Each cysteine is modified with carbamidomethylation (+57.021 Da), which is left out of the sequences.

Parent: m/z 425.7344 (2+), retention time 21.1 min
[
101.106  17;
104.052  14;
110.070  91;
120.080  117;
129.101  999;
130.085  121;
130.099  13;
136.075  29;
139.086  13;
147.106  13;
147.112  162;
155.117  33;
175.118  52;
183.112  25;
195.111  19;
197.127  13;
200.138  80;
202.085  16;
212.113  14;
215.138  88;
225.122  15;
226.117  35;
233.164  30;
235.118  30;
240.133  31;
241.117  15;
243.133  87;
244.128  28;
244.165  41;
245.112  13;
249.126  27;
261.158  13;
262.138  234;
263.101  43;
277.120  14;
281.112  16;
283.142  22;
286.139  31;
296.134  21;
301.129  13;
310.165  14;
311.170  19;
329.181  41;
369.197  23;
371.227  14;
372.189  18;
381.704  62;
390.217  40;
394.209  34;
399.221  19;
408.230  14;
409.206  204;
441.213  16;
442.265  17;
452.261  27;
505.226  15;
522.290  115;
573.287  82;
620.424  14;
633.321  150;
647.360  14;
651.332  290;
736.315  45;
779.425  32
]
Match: AKEIFDK
Probability correct: 65%
Alternative assignments: AKELFDK (prob. 30%)
These differ only by I and L, which have the same mass.
Observed mass: 849.454 Da
Peaks accounted for, assuming the first: {"147.11": "y1", "262.14": "y2", "409.21": "y3", "522.29": "y4", "651.33": "y5", "779.43": "y6", "390.22": "y6^2+", "200.14": "b2", "329.18": "b3", "442.27": "b4", "129.10": "y1-18", "130.09": "y1-17", "244.13": "y2-18", "245.11": "y2-17", "633.32": "y5-18", "381.70": "y6-17^2+", "183.11": "b2-17", "311.17": "b3-18", "215.14": "internal EI-28", "225.12": "internal EI-18", "233.16": "internal IF-28", "243.13": "internal EI", "261.16": "internal IF", "263.10": "internal FD", "371.23": "internal KEI", "505.23": "internal EIFD", "101.11": "immonium K", "120.08": "immonium F"}

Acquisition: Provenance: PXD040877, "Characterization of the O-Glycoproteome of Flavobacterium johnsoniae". The sample was sourced from Flavobacterium johnsoniae UW101. The digest was prepared with trypsin. Analysis was carried out on Orbitrap Fusion Lumos.